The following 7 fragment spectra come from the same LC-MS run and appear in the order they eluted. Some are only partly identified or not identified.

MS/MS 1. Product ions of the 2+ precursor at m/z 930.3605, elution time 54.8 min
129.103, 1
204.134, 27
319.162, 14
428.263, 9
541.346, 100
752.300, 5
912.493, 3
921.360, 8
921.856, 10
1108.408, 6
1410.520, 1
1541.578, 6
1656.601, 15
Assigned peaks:
y1-H2O: 129.103
y2: 204.134
y3: 319.162
y7: 752.300
precursor-H2O^2: 921.360
precursor-NH3^2: 921.856
b10: 1108.408
b13: 1410.520
b14: 1541.578
b15: 1656.601
Proposed sequence: SC(cam)REGVC(cam)GSDGMNMN(deam)GK
Confidence: probable, 90%
Precursor error: -0.1 ppm | Backbone bonds with an ion: 4 of 16

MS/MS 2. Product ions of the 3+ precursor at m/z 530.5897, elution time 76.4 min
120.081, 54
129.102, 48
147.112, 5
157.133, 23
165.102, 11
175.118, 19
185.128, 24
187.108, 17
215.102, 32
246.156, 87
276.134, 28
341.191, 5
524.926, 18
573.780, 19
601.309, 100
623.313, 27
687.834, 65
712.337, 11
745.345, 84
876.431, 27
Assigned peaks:
y1: 175.118
a2: 187.108
b2: 215.102
y2: 246.156
y11^2: 573.780
y12^2: 623.313
y13^2: 687.834
y14^2: 745.345
Proposed sequence: VDEVTRAEEGAADAR via the M+1 peak
Confidence: probable, 90%
Backbone bonds with an ion: 6 of 14

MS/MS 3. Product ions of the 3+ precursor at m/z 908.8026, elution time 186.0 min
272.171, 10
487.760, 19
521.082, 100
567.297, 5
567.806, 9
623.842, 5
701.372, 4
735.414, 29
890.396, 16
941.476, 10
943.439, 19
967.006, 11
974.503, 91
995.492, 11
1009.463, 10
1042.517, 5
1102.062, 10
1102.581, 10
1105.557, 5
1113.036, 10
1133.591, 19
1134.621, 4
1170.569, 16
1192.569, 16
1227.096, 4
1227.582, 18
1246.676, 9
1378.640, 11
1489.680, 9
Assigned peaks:
y9^2: 487.760
b11^2: 567.297
b12^2: 623.842
b7: 735.414
y9: 974.503
y10: 1105.557
y21^2: 1113.036
b11: 1133.591
y11: 1192.569
b12: 1246.676
y13: 1378.640
Proposed sequence: GITNLHVPSDVIVDASMPAMIRDSGK via the M+1 peak
Confidence: probable, 90%
Backbone bonds with an ion: 8 of 25

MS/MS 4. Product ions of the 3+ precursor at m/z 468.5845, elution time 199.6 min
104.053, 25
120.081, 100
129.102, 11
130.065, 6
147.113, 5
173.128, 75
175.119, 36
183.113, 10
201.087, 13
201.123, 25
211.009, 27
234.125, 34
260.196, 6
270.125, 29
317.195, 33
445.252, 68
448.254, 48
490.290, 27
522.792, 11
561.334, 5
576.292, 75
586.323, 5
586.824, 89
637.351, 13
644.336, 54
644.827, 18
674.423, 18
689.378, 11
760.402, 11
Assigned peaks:
Imm-M: 104.053
a2: 173.128
y1: 175.119
b2-H2O: 183.113
internal-AE: 201.087
b2: 201.123
y3: 317.195
y4: 445.252
y5: 576.292
y6: 689.378
y7: 760.402
Proposed sequence: TVAEIEALMQAAR via the M+1 peak
Confidence: secure, 99%
Backbone bonds with an ion: 7 of 12

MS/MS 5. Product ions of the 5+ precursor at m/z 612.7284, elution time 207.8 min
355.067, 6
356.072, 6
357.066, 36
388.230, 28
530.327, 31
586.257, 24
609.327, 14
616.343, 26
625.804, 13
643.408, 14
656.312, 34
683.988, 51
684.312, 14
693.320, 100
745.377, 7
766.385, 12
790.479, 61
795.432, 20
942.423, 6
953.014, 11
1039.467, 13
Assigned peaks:
y3: 388.230
y5: 616.343
b10^2: 625.804
y6: 745.377
b6: 766.385
Proposed sequence: LRFDFSHFEAVKPEQIKQLEDIVNR via the M+1 peak
Confidence: uncertain, 60%
Alternative assignments: other - uncertain, 40%

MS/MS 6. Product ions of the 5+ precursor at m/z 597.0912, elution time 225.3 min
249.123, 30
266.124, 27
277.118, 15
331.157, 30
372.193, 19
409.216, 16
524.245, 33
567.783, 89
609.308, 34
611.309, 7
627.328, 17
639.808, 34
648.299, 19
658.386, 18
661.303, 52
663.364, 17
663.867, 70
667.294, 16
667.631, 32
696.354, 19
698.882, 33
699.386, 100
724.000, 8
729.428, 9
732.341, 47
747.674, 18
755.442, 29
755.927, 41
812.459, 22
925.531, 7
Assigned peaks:
b2: 266.124
y5^2: 331.157
y3: 409.216
y4: 524.245
b5-H2O: 609.308
b5: 627.328
y5: 661.303
y16^3: 667.294
y16^3 isotope: 667.631
y18^3: 724.000
y6: 732.341
y19^3: 747.674
Proposed sequence: HQFITLAGIHNMWHGMFNLAHDYAR via the M+1 peak
Confidence: probable, 85%
Alternative assignments: other - outside chance, 15%
Backbone bonds with an ion: 9 of 24

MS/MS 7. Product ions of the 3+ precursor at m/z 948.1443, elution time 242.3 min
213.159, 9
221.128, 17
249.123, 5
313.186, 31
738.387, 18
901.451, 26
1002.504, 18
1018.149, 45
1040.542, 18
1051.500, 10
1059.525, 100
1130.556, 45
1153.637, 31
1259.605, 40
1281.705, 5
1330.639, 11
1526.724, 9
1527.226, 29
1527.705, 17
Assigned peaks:
a2: 221.128
b2: 249.123
internal-AQL: 313.186
y5: 738.387
y6: 901.451
y7: 1002.504
b10: 1040.542
y8: 1059.525
y9: 1130.556
b11: 1153.637
y10: 1259.605
b12: 1281.705
y11: 1330.639
Proposed sequence: TFAQLAGHTLLQETAEAGTYTYWLR via the M+1 peak
Confidence: probable, 90%
Backbone bonds with an ion: 11 of 24

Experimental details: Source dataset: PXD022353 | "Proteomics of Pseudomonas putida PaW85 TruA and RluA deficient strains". This one is from Pseudomonas putida KT2440. Sample details: strain: PaW85 (KT2440 isogenic); material: whole cells; genotype: truA deletion; medium: M9 glucose + casamino acids; time: mid-log phase. Digested with trypsin. Data were collected on LTQ Orbitrap XL.